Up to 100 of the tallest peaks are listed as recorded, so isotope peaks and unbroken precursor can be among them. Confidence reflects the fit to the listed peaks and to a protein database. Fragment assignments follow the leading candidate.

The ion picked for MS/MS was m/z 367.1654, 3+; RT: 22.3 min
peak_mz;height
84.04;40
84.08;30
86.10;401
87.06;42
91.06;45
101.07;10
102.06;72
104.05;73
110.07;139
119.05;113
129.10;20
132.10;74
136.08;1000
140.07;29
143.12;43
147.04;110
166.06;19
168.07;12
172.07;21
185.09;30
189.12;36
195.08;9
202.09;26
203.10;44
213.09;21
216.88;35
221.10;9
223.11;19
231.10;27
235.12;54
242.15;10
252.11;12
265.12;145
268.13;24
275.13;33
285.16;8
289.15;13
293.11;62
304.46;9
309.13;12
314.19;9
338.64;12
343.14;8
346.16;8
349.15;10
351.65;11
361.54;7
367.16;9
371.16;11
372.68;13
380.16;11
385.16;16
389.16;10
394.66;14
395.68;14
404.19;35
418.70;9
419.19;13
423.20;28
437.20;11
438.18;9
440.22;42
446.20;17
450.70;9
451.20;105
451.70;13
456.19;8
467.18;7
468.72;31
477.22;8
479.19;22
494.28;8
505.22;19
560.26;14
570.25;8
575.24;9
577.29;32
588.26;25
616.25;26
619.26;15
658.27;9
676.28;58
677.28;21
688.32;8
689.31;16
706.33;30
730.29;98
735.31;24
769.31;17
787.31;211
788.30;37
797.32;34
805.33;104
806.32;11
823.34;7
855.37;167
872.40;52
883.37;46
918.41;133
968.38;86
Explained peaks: y1 +I (132.10), y2 +G (189.12), y4 +HN (440.22), y5 +H (577.29), y5 2+ (289.15), y6 +E (706.33), y7 2+ +T (404.19), y8 2+ +E (468.72), b2 +YE (293.11), b6 (797.32), b7 2+ +N (456.19), b8 +G (968.38), y3-H2O (285.16), y4-NH3 (423.20), y5-NH3 (560.26), y6-H2O (688.32), y6-NH3 (689.31), y7-NH3 2+ (395.68), y8-H2O (918.41), a2 (265.12), internal NG (172.07), internal ET-CO (203.10), internal ET-H2O (213.09), internal ET (231.10), internal HN (252.11), internal HH (275.13), internal HNG (309.13), internal TEHH (505.22), imm. E-H2O (84.04), imm. L/I (86.10), imm. N (87.06), imm. E (102.06), imm. H (110.07), imm. Y (136.08)
Suggested sequence: YETEHHNGI
Estimated confidence: 99%
Chemical formula: C47H66N14O17
Calculated mass: 1098.4730 Da
Error: +1.2 ppm
Intensity explained: 57%
Bonds covered: 8 of 8
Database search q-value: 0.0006
Measured neutral mass: 1098.474 Da
Residues the ladder does not order: none

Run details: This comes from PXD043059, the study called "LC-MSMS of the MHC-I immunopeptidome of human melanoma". Species sampled: Homo sapiens. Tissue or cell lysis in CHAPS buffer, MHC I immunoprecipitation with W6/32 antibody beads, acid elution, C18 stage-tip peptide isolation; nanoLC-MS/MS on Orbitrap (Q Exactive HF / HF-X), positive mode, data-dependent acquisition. Conditions of this sample: extract: MHC class I immunoprecipitated peptides. Digestion: none; peptides measured without protease treatment.